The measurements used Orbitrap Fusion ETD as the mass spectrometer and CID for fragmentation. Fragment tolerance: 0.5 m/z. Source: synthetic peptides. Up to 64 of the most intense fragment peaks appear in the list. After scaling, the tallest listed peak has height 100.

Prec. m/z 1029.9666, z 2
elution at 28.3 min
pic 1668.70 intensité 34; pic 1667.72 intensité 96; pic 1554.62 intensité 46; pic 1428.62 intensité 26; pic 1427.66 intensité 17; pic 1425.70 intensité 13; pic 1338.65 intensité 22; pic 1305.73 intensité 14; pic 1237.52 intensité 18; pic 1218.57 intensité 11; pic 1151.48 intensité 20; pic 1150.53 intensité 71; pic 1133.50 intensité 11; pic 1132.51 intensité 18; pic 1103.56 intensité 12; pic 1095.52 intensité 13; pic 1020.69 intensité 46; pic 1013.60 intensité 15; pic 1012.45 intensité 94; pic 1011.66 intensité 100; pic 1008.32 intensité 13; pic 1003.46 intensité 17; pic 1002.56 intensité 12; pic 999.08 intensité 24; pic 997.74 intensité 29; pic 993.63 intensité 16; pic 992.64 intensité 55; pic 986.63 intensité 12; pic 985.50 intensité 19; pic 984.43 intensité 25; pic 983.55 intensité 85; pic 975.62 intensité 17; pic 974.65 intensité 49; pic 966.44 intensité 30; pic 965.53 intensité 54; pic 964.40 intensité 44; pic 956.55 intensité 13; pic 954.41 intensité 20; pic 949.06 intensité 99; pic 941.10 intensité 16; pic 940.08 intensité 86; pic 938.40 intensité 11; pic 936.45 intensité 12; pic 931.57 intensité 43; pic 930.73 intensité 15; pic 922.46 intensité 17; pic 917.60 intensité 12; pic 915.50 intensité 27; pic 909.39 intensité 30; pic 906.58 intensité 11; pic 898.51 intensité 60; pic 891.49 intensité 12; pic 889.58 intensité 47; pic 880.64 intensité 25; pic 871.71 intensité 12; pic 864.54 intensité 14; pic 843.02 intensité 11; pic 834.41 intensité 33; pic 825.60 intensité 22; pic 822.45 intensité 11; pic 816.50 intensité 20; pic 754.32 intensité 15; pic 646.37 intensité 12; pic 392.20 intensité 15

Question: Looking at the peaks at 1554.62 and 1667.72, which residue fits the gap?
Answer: With a residue mass of 113.08, leucine or isoleucine (L/I) matches the gap of 113.10.

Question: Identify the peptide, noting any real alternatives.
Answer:
* NDTGNDHPISVSTSEIQTSG - high

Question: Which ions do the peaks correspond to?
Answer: 392.20 y4, 822.45 y8, 909.39 y9, 1008.32 y10, 1095.52 y11, 1305.73 y13, 915.50 y18(2+), 754.32 b7, 964.40 b9, 1150.53 b11, 1237.52 b12, 1338.65 b13, 1554.62 b15, 1667.72 b16, 898.51 b17(2+), 949.06 b18(2+), 992.64 b19(2+), 906.58 y18-18(2+), 1132.51 b11-18, 936.45 a9, 834.41 b16(2+) or b8-17, 1425.70 b14 or y14-17, 1020.69 p-18(2+), 1151.48 b11 isotope, 1668.70 b16 isotope